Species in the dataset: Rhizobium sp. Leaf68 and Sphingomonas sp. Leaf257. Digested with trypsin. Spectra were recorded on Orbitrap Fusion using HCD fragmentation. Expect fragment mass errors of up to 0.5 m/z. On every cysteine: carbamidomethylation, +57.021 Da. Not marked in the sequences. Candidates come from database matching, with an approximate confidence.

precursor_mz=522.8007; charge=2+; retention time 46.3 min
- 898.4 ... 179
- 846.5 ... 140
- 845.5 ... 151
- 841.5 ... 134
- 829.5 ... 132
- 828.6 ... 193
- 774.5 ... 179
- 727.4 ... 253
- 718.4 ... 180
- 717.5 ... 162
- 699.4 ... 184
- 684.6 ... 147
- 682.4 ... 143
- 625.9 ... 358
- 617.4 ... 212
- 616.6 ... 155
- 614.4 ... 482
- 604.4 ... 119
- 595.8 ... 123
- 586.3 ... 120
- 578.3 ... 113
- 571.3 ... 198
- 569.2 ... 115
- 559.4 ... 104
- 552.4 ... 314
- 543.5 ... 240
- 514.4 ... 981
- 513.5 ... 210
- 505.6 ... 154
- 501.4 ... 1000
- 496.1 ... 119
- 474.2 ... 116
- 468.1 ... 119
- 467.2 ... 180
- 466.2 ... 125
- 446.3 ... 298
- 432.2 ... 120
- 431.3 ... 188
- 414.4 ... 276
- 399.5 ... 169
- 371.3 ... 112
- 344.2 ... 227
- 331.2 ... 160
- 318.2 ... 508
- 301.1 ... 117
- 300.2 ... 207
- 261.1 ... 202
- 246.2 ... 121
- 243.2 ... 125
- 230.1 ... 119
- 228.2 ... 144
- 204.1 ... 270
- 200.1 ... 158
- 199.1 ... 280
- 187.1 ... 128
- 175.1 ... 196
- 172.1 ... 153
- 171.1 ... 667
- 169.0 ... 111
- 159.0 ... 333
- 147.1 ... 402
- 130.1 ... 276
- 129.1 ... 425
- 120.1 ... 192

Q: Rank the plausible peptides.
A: [+43.0058]-RAPVFIGGGK - 90%

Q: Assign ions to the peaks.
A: 147.1 = y1 +K, 204.1 = y2 +G, 261.1 = y3 +G, 318.2 = y4 +G, 431.3 = y5 +I, 578.3 = y6 +F, 774.5 = y8 +PV, 845.5 = y9 +A, 200.1 = b1 +[+43.0058]-R, 467.2 = b4 +APV, 614.4 = b5 +F, 727.4 = b6 +I, 841.5 = b8 +GG, 898.4 = b9 +G, 129.1 = y1-H2O, 187.1 = y2-NH3, 300.2 = y4-H2O, 243.2 = a2 or y3-H2O, 120.1 = F immonium

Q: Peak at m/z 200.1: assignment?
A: The ion b1 accounts for m/z 200.1: the first residue (R), charge 1+.

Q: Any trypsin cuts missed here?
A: Yes; the enzyme missed 1, after R1.

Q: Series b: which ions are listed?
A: b1, b4, b5, b6, b8 and b9.